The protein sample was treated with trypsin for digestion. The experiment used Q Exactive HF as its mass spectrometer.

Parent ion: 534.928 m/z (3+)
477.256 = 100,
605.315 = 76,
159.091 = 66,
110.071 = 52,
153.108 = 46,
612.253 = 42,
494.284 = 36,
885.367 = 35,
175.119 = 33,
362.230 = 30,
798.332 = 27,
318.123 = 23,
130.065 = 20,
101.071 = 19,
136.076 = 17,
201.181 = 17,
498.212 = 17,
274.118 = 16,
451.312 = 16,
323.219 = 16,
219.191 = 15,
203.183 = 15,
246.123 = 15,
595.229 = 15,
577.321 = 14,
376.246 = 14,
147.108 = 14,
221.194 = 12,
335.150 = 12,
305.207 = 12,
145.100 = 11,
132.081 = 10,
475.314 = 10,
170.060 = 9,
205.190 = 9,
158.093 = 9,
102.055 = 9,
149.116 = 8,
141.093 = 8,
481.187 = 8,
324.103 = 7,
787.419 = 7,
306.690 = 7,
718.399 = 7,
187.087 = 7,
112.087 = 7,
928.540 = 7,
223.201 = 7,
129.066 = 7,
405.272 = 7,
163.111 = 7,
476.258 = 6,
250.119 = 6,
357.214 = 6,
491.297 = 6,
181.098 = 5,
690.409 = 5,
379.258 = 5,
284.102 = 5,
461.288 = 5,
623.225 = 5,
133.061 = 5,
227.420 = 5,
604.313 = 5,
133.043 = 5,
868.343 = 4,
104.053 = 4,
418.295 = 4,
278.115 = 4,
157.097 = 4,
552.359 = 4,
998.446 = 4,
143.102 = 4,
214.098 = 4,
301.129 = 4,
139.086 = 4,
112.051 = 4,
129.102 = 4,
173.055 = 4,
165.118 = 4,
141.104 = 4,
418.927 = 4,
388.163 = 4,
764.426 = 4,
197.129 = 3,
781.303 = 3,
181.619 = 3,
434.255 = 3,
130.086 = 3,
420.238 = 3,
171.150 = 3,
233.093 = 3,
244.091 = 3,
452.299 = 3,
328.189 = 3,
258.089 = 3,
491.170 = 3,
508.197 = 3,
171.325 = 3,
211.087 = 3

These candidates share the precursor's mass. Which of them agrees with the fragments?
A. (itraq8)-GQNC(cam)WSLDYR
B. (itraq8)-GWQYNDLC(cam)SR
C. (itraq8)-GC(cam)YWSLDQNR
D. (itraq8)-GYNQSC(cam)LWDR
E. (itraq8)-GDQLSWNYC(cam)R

The answer is E. Matched b and y ions: 2 for A, 2 for B, 2 for C, 2 for D and 11 for E.

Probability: 90%
Annotation:
m/z 101.071: Imm-Q
m/z 112.087: Imm-R-NH3
m/z 133.043: Imm-C(cam)
m/z 136.076: Imm-Y
m/z 158.093: y1-NH3
m/z 159.091: Imm-W
m/z 175.119: y1
m/z 244.091: internal DQ
m/z 246.123: internal SW-CO
m/z 274.118: internal SW
m/z 301.129: internal WN
m/z 318.123: y2-NH3
m/z 324.103: internal YC(cam)
m/z 335.150: y2
m/z 362.230: b1
m/z 477.256: b2
m/z 481.187: y3-NH3
m/z 498.212: y3
m/z 577.321: a3
m/z 595.229: y4-NH3
m/z 605.315: b3
m/z 612.253: y4
m/z 690.409: a4
m/z 718.399: b4
m/z 781.303: y5-NH3
m/z 787.419: b5-H2O
m/z 798.332: y5
m/z 868.343: y6-NH3
m/z 885.367: y6
m/z 998.446: y7